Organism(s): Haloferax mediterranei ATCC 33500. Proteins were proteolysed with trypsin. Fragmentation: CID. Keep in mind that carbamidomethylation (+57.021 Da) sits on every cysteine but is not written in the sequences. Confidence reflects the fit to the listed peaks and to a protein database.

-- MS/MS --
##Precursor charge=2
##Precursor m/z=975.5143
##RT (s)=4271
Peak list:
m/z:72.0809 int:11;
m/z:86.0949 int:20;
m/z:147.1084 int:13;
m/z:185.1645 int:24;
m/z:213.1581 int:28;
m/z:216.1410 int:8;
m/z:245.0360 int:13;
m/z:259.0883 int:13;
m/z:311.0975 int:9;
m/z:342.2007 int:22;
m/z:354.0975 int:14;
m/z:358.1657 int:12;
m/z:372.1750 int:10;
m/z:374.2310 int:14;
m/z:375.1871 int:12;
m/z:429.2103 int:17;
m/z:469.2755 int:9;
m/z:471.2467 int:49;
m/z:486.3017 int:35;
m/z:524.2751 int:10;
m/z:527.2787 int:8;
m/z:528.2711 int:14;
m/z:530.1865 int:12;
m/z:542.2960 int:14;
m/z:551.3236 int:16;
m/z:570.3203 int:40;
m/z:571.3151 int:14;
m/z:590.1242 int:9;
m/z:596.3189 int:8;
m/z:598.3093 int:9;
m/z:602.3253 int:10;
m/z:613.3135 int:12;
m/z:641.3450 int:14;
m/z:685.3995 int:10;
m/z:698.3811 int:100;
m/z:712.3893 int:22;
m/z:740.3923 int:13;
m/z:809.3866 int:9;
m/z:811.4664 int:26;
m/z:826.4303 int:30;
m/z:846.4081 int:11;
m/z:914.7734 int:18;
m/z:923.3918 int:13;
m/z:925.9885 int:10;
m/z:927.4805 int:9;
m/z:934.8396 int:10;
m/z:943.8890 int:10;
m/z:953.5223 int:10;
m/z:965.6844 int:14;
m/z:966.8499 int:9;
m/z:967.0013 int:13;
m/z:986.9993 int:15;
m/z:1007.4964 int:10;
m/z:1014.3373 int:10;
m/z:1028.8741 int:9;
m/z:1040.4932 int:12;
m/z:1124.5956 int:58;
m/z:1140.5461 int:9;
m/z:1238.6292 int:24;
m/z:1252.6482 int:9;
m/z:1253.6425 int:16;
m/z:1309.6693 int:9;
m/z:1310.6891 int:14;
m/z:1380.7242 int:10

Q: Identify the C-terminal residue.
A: The residue is arginine (R).

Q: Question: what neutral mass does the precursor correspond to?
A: The value is 1949.014 Da, the product of (m/z − 1.00728) and 2.

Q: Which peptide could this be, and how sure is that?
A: IVEQ[Deamidated]VAANPTDIPDPITR (confidence 99%)

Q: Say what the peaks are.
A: 72.0809 is immonium V, 86.0949 is immonium L/I, 185.1645 is a2, 213.1581 is b2, 342.2007 is b3, 469.2755 is y4-NH3, 471.2467 is b4, 486.3017 is y4, 570.3203 is b5, 641.3450 is b6, 698.3811 is y6, 712.3893 is b7, 740.3923 is y14^2+, 811.4664 is y7, 826.4303 is b8, 967.0013 is parent-NH3^2+, 1007.4964 is b10-NH3, 1124.5956 is y10, 1238.6292 is y11, 1252.6482 is b12, 1309.6693 is y12, 1380.7242 is y13

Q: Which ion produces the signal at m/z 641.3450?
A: The peak at m/z 641.3450 is b6: the first 6 residues (IVEQVA), charge 1+.

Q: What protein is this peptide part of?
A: Copper-containing nitrite reductase (aniA, I3R6L2), residues 51 to 68.

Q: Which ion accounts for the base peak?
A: m/z 698.3811, ion y6, the last 6 residues (PDPITR), charge 1+.

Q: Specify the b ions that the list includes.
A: b2, b3, b4, b5, b6, b7, b8 and b12.